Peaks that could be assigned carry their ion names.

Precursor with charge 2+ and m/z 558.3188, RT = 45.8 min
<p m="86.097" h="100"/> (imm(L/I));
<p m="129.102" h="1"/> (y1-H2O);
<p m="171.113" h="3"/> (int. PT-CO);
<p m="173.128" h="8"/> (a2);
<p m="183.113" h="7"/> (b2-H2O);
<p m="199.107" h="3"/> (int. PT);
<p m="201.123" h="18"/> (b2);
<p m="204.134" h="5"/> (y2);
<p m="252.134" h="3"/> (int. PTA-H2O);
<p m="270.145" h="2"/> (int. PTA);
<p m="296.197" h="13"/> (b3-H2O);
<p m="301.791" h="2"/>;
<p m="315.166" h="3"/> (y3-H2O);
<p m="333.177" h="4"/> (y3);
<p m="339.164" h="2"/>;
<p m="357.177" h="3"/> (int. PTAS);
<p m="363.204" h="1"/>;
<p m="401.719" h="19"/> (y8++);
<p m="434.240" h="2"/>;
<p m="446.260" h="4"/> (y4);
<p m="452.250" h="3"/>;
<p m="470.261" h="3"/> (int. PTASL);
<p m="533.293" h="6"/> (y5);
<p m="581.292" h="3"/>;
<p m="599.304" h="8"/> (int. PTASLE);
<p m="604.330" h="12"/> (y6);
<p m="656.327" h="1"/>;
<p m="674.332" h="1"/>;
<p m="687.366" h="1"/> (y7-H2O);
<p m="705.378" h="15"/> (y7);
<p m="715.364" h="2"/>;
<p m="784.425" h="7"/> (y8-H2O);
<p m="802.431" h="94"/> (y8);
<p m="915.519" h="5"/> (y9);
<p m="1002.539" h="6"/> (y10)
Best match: ISIPTASLEGK
Probability: 99%
Modifications: none | Chemical formula: C49H86N12O17 | Theoretical neutral mass: 1114.6234 Da | Precursor error: -0.3 ppm | Matched intensity: 95% | Cleavages seen: 9 of 10 | From protein: Putative tetrahydroxynaphthalene reductase (teh, A7DWM4) | Position in protein: 3-13 | Protein's organism: Sordaria macrospora | Neutral mass: 1114.623 Da

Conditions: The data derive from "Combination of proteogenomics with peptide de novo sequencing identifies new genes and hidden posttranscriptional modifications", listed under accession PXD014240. Sample source (organism): Sordaria macrospora. The sample: strain: R19027 (wild type); genotype: wild type; genome: PRJNA391581; material: mycelium; time: 7 days; medium: BMM liquid medium; method: trypsin digestion, pH 8. Protein digestion was performed with trypsin.